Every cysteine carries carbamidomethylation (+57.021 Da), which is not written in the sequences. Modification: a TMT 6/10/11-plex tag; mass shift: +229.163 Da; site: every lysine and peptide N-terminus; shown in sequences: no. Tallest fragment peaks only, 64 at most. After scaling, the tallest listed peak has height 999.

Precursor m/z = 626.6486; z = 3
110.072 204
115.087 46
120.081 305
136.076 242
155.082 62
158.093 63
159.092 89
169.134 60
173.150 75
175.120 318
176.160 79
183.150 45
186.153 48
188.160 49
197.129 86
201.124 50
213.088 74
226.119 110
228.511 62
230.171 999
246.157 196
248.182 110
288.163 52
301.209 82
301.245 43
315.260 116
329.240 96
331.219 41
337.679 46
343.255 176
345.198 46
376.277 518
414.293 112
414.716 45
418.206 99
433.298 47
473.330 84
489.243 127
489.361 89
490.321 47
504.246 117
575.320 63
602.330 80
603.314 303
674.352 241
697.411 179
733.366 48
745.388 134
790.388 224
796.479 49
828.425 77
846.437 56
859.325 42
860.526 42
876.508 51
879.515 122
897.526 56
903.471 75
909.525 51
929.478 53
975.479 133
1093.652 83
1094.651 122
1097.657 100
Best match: GCGVAATELGMLAGADR (confidence 99%)
Modifications: only the fixed ones; Molecular formula: C74[13C]4H133N22[15N]O26S2; Precursor mass error: -5.2 ppm; Matched intensity: 41%; Cleavages seen: 12 of 16; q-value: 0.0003
Fragment matches:
110.072 204 unknown
115.087 46 unknown
120.081 305 unknown
136.076 242 unknown
155.082 62 unknown
158.093 63 y1-NH3
159.092 89 unknown
169.134 60 unknown
173.150 75 unknown
175.120 318 y1
176.160 79 unknown
183.150 45 unknown
186.153 48 unknown
188.160 49 unknown
197.129 86 unknown
201.124 50 unknown
213.088 74 unknown
226.119 110 unknown
228.511 62 unknown
230.171 999 tag ion
246.157 196 unknown
248.182 110 unknown
288.163 52 unknown
301.209 82 unknown
301.245 43 unknown
315.260 116 unknown
329.240 96 unknown
331.219 41 unknown
337.679 46 unknown
343.255 176 unknown
345.198 46 unknown
376.277 518 unknown
414.293 112 unknown
414.716 45 unknown
418.206 99 y4
433.298 47 unknown
473.330 84 unknown
489.243 127 y5
489.361 89 unknown
490.321 47 unknown
504.246 117 b3
575.320 63 a4
602.330 80 y6
603.314 303 b4
674.352 241 b5
697.411 179 unknown
733.366 48 y7
745.388 134 b6
790.388 224 y8
796.479 49 unknown
828.425 77 b7-H2O
846.437 56 b7
859.325 42 unknown
860.526 42 unknown
876.508 51 unknown
879.515 122 unknown
897.526 56 unknown
903.471 75 y9
909.525 51 unknown
929.478 53 unknown
975.479 133 b8
1093.652 83 unknown
1094.651 122 unknown
1097.657 100 unknown

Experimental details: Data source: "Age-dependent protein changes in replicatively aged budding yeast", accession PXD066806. The biological source of the sample is Saccharomyces cerevisiae. Experimental condition: strain: BY4743 (diploid); material: isolated nuclei. Proteolytic enzyme: trypsin. The instrument in this experiment was Q Exactive.